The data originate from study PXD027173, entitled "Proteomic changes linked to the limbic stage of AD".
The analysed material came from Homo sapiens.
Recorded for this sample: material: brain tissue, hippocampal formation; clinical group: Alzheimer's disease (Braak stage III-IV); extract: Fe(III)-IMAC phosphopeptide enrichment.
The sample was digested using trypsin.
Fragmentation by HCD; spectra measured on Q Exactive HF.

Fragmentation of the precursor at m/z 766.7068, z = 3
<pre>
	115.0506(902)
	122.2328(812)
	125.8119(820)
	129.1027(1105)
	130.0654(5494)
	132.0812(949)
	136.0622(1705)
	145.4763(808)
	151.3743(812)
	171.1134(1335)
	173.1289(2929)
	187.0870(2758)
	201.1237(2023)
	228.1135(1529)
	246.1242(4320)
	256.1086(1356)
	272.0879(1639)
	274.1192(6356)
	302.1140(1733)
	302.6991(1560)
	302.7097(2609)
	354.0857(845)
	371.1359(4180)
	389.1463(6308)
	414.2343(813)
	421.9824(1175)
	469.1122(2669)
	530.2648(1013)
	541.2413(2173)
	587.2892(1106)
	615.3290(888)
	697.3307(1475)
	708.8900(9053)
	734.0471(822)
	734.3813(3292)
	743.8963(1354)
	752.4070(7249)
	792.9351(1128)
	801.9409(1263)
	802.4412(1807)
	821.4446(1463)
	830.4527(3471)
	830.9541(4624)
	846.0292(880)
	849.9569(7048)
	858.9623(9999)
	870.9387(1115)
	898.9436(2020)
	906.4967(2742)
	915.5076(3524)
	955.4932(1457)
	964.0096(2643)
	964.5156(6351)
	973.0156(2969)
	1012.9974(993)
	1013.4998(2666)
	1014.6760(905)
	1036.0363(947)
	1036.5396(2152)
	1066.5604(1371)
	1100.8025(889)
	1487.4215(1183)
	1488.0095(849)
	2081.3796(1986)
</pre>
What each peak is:
| m/z | ion |
|---|---|
| 530.2648 | y5 |
| 587.2892 | y6 |
| 1066.5604 | y11 |
| 708.8900 | y14 2+ |
| 752.4070 | y15 2+ |
| 801.9409 | y16 2+ |
| 830.4527 | y17 2+ |
| 858.9623 | y18 2+ |
| 915.5076 | y19 2+ |
| 973.0156 | y20 2+ |
| 354.0857 | b2 |
| 469.1122 | b3 |
| 743.8963 | y15-NH3 2+ |
| 792.9351 | y16-H2O 2+ |
| 821.4446 | y17-H2O 2+ |
| 849.9569 | y18-H2O 2+ |
| 906.4967 | y19-H2O 2+ |
| 964.0096 | y20-H2O 2+ |
| 256.1086 | b2-H3PO4 |
| 371.1359 | b3-H3PO4 |
| 541.2413 | b5-H3PO4 |
| 697.3307 | b7-H3PO4 |
| 734.0471 | parent-H3PO4 3+ |
| 115.0506 | GG internal |
| 171.1134 | LG internal |
| 274.1192 | WD-CO internal |
| 302.1140 | WD internal |
| 802.4412 | y16 2+ isotope |
| 830.9541 | y17 2+ isotope |
Best candidate: S[+79.9663]WDLGGVSPPRPTPALGPGSNR 70%; else SWDLGGVS[+79.9663]PPRPTPALGPGSNR 25%
Source protein: PH and SEC7 domain-containing protein 1 (PSD, A5PKW4)